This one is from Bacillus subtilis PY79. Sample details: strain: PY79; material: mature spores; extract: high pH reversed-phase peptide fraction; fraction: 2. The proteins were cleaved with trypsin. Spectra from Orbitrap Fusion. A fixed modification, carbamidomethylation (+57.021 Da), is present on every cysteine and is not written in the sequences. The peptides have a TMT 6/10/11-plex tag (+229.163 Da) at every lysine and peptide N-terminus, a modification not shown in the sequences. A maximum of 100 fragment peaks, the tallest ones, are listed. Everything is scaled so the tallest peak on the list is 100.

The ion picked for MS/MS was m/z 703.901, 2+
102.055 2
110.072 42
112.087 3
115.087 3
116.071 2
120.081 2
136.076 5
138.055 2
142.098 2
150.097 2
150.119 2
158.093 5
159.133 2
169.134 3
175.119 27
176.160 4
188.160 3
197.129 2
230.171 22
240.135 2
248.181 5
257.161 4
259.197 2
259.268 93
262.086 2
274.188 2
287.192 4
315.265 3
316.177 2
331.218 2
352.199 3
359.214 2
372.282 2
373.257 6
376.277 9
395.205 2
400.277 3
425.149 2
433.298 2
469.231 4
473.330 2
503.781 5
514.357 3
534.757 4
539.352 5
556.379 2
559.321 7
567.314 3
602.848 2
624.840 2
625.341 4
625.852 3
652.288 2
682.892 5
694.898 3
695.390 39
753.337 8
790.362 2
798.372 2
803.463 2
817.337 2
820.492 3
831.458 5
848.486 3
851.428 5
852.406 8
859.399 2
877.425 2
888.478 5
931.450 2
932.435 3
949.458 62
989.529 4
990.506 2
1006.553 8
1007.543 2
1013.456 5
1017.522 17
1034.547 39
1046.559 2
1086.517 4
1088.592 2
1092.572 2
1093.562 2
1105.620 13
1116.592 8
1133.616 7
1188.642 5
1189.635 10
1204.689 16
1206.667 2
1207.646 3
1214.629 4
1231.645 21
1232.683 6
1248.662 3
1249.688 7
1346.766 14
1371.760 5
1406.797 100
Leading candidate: GIRYEGEVVR (99%)
Modified residues: only the fixed ones; Formula: C59[13C]4H104N17[15N]O18; Calculated monoisotopic mass: 1405.7881 Da; Backbone bonds with an ion: 7 of 9; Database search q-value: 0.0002; Source protein: Large ribosomal subunit protein uL6 (rplF, P46898); Position in protein: 162-171; Species: Bacillus subtilis; Observed mass: 1405.787 Da; Residues the ladder does not order: Y4-E5, G6-E7
Labelled peaks: 102.055 -> Imm-E, 112.087 -> Imm-R-NH3, 136.076 -> Imm-Y, 158.093 -> y1-NH3+, 175.119 -> y1+, 230.171 -> intact tag, 257.161 -> y2-NH3+, 259.197 -> a1+, 274.188 -> y2+, 287.192 -> b1+, 372.282 -> a2+, 373.257 -> y3+, 400.277 -> b2+, 539.352 -> b3-NH3+, 556.379 -> b3+, 559.321 -> y5+, 567.314 -> b8++, 694.898 -> parent-H2O++, 695.390 -> parent-NH3++, 820.492 -> a5+, 831.458 -> b5-NH3+, 848.486 -> b5+, 851.428 -> y7+, 888.478 -> b6-NH3+, 990.506 -> y8-NH3+, 1006.553 -> a7+, 1017.522 -> b7-NH3+, 1034.547 -> b7+, 1105.620 -> a8+, 1116.592 -> b8-NH3+, 1133.616 -> b8+, 1204.689 -> a9+, 1232.683 -> b9+, 1406.797 -> parent+